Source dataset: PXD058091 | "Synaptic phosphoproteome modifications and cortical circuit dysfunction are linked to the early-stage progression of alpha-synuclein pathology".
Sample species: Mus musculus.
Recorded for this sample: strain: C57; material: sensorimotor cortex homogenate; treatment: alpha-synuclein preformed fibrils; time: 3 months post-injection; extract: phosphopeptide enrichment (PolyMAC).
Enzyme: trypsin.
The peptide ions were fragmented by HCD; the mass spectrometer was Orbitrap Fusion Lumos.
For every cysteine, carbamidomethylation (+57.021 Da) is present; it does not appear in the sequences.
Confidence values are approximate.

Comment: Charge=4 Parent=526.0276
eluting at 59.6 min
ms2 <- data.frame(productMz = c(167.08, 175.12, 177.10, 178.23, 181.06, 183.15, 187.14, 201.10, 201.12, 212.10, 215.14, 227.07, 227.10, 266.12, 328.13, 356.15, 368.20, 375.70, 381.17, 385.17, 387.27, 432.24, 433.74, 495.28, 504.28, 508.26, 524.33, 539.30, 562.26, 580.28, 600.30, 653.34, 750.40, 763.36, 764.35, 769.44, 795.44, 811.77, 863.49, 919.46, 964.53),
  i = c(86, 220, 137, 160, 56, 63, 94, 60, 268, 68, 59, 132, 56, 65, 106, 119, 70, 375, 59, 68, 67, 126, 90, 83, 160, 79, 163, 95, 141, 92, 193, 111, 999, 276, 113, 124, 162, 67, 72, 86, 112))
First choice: DIDKQYVGFATLPNQVHR
Assignment confidence: confident
Other possibilities: none close
Mods: none
Chemical formula: C94H145N27O28
Error: +2.9 ppm
Backbone bonds with an ion: 9 of 17
Order not fixed by the main ion series: D1-Q5, V7-G8, F9-A10, Q15-H17
Ions assigned: {"y1": 175.12, "y4": 539.30, "y5": 653.34, "y6": 750.40, "y6++": 375.70, "y7": 863.49, "y7++": 432.24, "y8": 964.53, "b5": 600.30, "b6": 763.36, "b8": 919.46, "a2": 201.12, "internal TL-CO": 187.14, "internal PN": 212.10, "internal TL": 215.14}